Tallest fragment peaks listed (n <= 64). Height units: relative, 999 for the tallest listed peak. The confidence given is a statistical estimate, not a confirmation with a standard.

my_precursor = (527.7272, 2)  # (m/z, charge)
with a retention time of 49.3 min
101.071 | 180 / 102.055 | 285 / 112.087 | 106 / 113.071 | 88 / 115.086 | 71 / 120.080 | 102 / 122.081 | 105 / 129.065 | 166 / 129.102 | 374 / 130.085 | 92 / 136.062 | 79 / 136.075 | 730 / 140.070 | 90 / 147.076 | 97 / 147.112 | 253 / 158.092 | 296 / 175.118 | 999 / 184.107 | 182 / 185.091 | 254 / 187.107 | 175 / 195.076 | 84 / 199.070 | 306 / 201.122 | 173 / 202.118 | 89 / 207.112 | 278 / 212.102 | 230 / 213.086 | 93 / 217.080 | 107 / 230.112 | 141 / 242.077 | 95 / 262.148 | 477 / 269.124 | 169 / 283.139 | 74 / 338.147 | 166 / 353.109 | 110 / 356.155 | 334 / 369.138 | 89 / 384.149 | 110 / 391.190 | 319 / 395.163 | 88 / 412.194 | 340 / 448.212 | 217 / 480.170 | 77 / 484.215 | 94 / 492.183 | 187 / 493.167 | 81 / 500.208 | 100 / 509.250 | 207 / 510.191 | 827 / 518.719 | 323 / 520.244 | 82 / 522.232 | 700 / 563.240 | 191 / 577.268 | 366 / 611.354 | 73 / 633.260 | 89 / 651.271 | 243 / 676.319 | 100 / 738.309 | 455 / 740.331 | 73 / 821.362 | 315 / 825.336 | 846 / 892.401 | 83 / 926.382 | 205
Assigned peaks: y1 175.118 | y7 825.336 | y4 522.232 | y2 262.148 | y6 738.309 | prec-H2O²⁺ 518.719 | y3 391.190 | y1-NH3 158.092 | immonium E 102.055 | y5 651.271 | b2-H2O 212.102 | y8 926.382 | a1 101.071 | b2 230.112 | immonium R-NH3 112.087 | b2-NH3 213.086 | a2 202.118 | y5-H2O 633.260
Best match: QTSSEMESR
Probability: 99%
Chemical formula: C39H67N13O19S
Calculated mass: 1053.4397 Da
Precursor mass error: +0.2 ppm
Backbone bonds with an ion: 8 of 8
Source protein: Uncharacterized protein (D6U24_18630, A0A0H6UH51)
Location: 45-53
Taxon: Vibrio cholerae
Residues whose order the peaks leave open: none

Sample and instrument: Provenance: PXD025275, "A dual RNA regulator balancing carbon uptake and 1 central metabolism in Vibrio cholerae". organism=Vibrio cholerae O1 biovar El Tor str. N16961. Sample details: material: cell lysate immunoprecipitate; genotype: wild type with SPA-tagged vcdP over-expression plasmid; treatment: anti-FLAG pull-down; medium: LB; time: mid-log phase. Digest: trypsin. The peptide ions were fragmented by HCD; the mass spectrometer was Q Exactive Plus.